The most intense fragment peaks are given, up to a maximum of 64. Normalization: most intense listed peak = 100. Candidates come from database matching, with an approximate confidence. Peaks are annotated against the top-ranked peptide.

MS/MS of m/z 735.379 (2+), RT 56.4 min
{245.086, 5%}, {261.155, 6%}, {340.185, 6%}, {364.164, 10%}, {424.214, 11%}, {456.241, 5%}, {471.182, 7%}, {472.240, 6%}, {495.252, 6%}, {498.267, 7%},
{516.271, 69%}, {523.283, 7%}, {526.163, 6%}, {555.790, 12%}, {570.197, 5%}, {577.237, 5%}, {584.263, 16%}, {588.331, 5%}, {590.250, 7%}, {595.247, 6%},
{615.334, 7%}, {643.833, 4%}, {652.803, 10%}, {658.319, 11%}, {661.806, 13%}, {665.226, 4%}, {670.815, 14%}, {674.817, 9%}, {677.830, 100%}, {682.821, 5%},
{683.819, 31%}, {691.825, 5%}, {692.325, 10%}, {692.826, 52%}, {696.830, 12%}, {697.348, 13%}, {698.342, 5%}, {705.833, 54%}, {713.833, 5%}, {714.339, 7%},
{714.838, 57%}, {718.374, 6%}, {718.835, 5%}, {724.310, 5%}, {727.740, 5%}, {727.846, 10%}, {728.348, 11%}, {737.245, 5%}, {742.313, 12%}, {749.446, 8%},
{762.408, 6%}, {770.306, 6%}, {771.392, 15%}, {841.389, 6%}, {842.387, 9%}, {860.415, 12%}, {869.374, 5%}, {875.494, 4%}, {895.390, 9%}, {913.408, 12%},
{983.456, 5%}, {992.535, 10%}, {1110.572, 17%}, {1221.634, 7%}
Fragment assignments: 261.155 [y_2] | 424.214 [y_3] | 523.283 [y_4] | 749.446 [y_6] | 992.535 [y_8] | 1221.634 [y_10]
Likeliest peptide: FTTQNELLVYNK
ID confidence: probable
PTMs: none
Chemical formula: C67H104N16O21
Calculated monoisotopic mass: 1468.7562 Da
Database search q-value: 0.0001
Observed mass: 1468.743 Da
Residues the ladder does not order: F1-T2, T3-Q4, N5-E6, N11-K12

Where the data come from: Recorded for this sample: organism: Macaca fascicularis; material: sperm. The proteins underwent trypsin digestion. MS used: timsTOF Pro.